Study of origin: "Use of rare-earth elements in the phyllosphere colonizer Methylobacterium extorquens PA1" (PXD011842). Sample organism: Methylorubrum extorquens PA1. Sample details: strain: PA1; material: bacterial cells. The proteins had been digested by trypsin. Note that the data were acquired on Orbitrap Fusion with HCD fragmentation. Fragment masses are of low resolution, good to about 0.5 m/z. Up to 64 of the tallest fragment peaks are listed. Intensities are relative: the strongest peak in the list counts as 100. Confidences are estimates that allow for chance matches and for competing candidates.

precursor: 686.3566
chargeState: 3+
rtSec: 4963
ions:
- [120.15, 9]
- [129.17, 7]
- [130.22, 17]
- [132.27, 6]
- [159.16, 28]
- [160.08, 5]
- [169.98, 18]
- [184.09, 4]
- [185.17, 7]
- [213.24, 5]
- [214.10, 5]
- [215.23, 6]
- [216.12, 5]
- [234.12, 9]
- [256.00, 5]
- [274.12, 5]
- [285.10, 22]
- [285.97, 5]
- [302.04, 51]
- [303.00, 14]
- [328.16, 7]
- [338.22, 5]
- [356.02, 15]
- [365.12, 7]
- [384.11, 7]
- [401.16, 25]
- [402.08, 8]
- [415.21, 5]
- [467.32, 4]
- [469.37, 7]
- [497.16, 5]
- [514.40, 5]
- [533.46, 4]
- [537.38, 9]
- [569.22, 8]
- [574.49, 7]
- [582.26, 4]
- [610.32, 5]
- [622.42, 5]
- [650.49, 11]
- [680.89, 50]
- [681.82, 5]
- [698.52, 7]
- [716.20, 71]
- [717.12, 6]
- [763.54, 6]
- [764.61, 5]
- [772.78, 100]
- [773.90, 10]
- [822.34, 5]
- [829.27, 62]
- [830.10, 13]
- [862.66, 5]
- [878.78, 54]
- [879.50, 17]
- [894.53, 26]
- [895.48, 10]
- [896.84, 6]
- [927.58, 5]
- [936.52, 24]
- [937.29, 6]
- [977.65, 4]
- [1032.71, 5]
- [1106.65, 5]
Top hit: WDVLIAPRPDPVEGFMSK (prob. 99%)
Molecular formula: C95H145N23O26S
Calculated mass: 2056.0452 Da
Explained intensity: 57%
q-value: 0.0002
From protein: Amidinotransferase (gatm, A0A1S1P0T0)
Identified fragments: 234.12 = y2; 365.12 = y3; 569.22 = y5; 894.53 = y8; 716.20 = y13++; 772.78 = y14++; 829.27 = y15++; 878.78 = y16++; 302.04 = b2; 401.16 = b3; 582.26 = b10++; 129.17 = y1-H2O; 274.12 = a2; 285.10 = y5++ or b2-NH3; 120.15 = F immonium; 159.16 = W immonium; 402.08 = b3 13C; 895.48 = y8 13C